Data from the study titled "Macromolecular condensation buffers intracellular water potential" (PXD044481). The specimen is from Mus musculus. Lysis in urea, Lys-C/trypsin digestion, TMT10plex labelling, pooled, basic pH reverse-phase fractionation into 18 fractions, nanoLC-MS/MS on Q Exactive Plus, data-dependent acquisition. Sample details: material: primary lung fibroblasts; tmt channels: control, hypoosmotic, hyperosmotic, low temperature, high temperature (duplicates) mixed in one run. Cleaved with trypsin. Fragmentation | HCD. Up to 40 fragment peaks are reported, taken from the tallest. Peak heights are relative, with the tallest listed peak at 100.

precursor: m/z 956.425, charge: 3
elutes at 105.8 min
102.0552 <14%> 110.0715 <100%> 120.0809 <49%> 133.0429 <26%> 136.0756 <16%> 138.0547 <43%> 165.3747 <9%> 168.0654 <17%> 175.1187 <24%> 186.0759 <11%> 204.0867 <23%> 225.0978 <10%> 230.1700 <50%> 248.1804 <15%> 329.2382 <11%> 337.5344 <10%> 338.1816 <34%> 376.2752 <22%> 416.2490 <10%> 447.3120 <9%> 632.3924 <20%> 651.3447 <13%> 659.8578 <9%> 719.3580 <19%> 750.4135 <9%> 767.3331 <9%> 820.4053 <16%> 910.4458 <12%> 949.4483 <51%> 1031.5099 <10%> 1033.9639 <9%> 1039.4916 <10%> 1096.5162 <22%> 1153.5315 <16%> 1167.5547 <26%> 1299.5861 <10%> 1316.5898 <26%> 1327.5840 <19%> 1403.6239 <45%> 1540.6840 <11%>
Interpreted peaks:
m/z 102.0552: imm(E)
m/z 110.0715: imm(H)
m/z 120.0809: imm(F)
m/z 133.0429: imm(C(cam))
m/z 136.0756: imm(Y)
m/z 175.1187: y1
m/z 225.0978: internal HS
m/z 230.1700: cleaved tag
m/z 329.2382: b1
m/z 338.1816: y2
m/z 651.3447: y5
m/z 719.3580: b4
m/z 750.4135: y6
m/z 767.3331: b11-H2O²⁺
m/z 820.4053: b5
m/z 910.4458: y7
m/z 949.4483: b6
m/z 1039.4916: y8
m/z 1096.5162: b7
m/z 1153.5315: y9
m/z 1167.5547: b8
m/z 1299.5861: a9
m/z 1316.5898: y10
m/z 1327.5840: b9
m/z 1403.6239: y11
m/z 1540.6840: y12
Putative IDs:
* (tmt)-VC(cam)TETEFAC(cam)HSYNEC(cam)VALEYR, probability 99%
Molecular formula: C119[13C]4H184N31[15N]O41S3 | Explained intensity: 75% | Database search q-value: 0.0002 | Protein: Basement membrane-specific heparan sulfate proteoglycan core protein (Hspg2, Q05793) | Position in protein: 198-218 | Neutral mass: 2866.253 Da